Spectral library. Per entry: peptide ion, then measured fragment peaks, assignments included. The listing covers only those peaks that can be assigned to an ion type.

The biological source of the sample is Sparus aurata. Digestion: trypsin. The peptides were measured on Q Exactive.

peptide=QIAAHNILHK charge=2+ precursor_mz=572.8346
pic 84.045 / 19 <imm Q-NH3>,
pic 84.081 / 48 <imm K-NH3>,
pic 86.097 / 26 <imm L/I>,
pic 87.056 / 4 <imm N>,
pic 101.072 / 9 <a1>,
pic 110.072 / 100 <imm H>,
pic 115.087 / 5 <int. AA-CO>,
pic 129.102 / 46 <y1-H2O>,
pic 130.086 / 29 <y1-NH3>,
pic 143.082 / 4 <int. AA>,
pic 147.113 / 48 <y1>,
pic 181.109 / 4 <int. AH-CO>,
pic 209.103 / 8 <int. AH>,
pic 214.155 / 30 <a2>,
pic 224.139 / 6 <b2-H2O>,
pic 242.150 / 5 <b2>,
pic 251.150 / 4 <int. LH>,
pic 252.109 / 4 <int. HN>,
pic 266.161 / 11 <y2-H2O>,
pic 284.171 / 17 <y2>,
pic 296.160 / 7 <b3-NH3>,
pic 313.188 / 4 <b3>,
pic 365.193 / 3 <int. HNI>,
pic 381.224 / 4 <y6 2+>,
pic 397.255 / 4 <y3>,
pic 452.261 / 7 <y8 2+>,
pic 478.277 / 6 <int. HNIL>,
pic 499.781 / 4 <b9 2+>,
pic 504.257 / 6 <b5-NH3>,
pic 510.339 / 3 <y4>,
pic 563.827 / 14 <precursor-H2O 2+>,
pic 564.324 / 21 <precursor-NH3 2+>,
pic 617.315 / 4 <b6-H2O>,
pic 618.299 / 4 <b6-NH3>,
pic 624.381 / 5 <y5>,
pic 731.385 / 9 <b7-NH3>,
pic 761.436 / 7 <y6>,
pic 832.477 / 7 <y7>,
pic 843.482 / 6 <b8-H2O>,
pic 844.468 / 10 <b8-NH3>,
pic 903.513 / 12 <y8>
ID confidence: high, 99%

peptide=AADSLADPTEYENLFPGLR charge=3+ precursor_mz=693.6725
pic 143.082 / 20 <b2>,
pic 175.119 / 61 <y1>,
pic 258.109 / 13 <b3>,
pic 288.203 / 11 <y2>,
pic 327.130 / 10 <b4-H2O>,
pic 425.250 / 14 <y4-NH3>,
pic 440.214 / 10 <b5-H2O>,
pic 442.278 / 100 <y4>,
pic 458.225 / 10 <b5>,
pic 589.346 / 73 <y5>,
pic 702.431 / 22 <y6>,
pic 816.475 / 33 <y7>,
pic 945.517 / 24 <y8>,
pic 1108.589 / 32 <y9>
ID confidence: high, 99%

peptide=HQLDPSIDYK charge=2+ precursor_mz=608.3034
pic 84.045 / 8 <imm Q-NH3>,
pic 84.081 / 34 <imm K-NH3>,
pic 86.097 / 32 <imm L/I>,
pic 110.072 / 100 <imm H>,
pic 129.102 / 37 <y1-H2O>,
pic 130.086 / 14 <y1-NH3>,
pic 136.076 / 49 <imm Y>,
pic 147.113 / 40 <y1>,
pic 249.098 / 20 <b2-NH3>,
pic 266.125 / 36 <b2>,
pic 292.164 / 9 <y2-H2O>,
pic 310.176 / 45 <y2>,
pic 357.175 / 9 <int. QLD>,
pic 361.197 / 12 <b3-H2O>,
pic 379.208 / 9 <b3>,
pic 413.201 / 16 <int. LDPS>,
pic 425.203 / 22 <y3>,
pic 494.235 / 29 <b4>,
pic 538.286 / 9 <y4>,
pic 722.370 / 32 <y6>,
pic 906.425 / 10 <b8>
ID confidence: high, 99%